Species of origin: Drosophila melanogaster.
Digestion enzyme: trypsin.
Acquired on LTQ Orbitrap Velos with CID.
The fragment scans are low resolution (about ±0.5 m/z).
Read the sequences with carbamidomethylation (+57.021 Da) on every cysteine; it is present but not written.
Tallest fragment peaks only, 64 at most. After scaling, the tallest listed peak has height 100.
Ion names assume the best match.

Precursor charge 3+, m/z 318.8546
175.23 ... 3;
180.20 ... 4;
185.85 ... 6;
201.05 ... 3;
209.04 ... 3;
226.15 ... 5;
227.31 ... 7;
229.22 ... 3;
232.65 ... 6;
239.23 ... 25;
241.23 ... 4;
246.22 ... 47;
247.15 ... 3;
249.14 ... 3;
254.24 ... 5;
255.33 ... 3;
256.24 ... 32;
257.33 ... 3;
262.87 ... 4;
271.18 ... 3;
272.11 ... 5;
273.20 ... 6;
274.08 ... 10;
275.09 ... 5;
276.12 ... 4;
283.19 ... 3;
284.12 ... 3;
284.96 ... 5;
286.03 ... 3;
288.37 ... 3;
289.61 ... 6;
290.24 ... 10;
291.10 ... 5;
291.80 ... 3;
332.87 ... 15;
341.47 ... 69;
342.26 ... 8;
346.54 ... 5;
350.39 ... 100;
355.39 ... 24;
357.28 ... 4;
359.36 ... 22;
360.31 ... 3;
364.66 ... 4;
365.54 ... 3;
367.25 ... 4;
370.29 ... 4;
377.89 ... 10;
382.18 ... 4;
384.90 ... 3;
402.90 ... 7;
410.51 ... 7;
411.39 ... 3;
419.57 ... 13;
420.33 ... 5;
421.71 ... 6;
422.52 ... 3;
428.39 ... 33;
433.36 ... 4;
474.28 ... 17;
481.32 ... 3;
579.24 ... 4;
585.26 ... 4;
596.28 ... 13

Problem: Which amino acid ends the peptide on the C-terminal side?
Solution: R = arginine.

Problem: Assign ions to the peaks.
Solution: 175.23 is y1, 246.22 is y2, 359.36 is y3, 474.28 is y4, 350.39 is y6 2+, 428.39 is y7 2+, 256.24 is b2, 481.32 is b4, 596.28 is b5, 355.39 is b6 2+, 239.23 is b2-NH3, 360.31 is y3 13C

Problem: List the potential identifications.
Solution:
- VRPQDLAR [0.99]

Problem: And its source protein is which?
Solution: Signal recognition particle subunit SRP68 (Srp68, Q9VSS2), residues 392 to 399.

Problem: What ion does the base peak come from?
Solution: m/z 350.39 is y6 2+: the last 6 residues (PQDLAR), charge 2+.

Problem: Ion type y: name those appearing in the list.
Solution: y1, y2, y3, y4, y6 and y7.